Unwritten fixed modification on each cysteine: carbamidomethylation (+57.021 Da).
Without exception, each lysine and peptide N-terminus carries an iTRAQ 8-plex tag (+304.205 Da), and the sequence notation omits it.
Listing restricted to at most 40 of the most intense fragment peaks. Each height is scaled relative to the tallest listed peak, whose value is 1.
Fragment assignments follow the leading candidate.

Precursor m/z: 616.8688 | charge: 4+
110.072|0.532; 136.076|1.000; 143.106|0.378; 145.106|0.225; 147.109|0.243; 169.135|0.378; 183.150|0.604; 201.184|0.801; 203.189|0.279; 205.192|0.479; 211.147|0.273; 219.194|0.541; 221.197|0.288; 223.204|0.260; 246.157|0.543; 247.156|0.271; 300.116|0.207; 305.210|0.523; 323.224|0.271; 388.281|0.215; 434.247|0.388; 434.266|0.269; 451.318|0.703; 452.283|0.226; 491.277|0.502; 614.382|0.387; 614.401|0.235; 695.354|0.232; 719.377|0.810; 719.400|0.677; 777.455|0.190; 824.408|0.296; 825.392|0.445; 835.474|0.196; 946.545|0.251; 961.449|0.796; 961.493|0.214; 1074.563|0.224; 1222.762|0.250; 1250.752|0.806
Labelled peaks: {"y1": 451.318, "y2": 614.382, "y3": 777.455, "b1": 434.247, "b2": 491.277, "b4": 719.377, "b6": 1250.752, "a6": 1222.762, "imm. Y": 136.076}
Proposed peptide: EGLDVKPILNYYK, probability 0.99
Molecular formula: C94[13C]21H186N25[15N]3O30
Intensity explained: 31%
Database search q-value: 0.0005
Taxon: Felis catus
Observed mass: 2463.446 Da

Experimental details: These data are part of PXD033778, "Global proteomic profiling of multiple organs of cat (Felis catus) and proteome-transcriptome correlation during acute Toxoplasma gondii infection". The biological source of the sample is Felis catus. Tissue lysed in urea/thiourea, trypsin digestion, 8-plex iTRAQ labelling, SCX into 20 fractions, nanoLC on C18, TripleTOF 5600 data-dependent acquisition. Sample details: time: 7 days post-infection. Protein digestion was performed with trypsin. Acquisition instrument: TripleTOF 5600.